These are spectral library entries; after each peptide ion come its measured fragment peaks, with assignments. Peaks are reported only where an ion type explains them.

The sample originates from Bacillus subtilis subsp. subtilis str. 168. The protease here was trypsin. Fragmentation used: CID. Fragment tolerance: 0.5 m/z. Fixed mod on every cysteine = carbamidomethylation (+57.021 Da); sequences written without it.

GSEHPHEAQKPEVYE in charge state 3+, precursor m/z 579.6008
> 311.1 : 121 "y2+"
> 411.2 : 70 "b4+"
> 524.8 : 151 "b14-H2O+++"
> 530.7 : 257 "b14+++"
> 636.4 : 34 "y5+"
> 645.3 : 50 "b6+"
> 646.5 : 19 "b6+ isotope"
> 664.1 : 309 "y11++"
> 705.1 : 109 "b13-H2O++"
> 714.1 : 709 "b13++"
> 764.4 : 44 "y6+"
> 765.5 : 18 "y6+ isotope"
> 774.4 : 29 "b7+"
> 786.6 : 213 "b14-H2O++"
> 795.7 : 1000 "b14++"
> 892.6 : 29 "y7+"
> 963.5 : 21 "y8+"
Confidence: 99%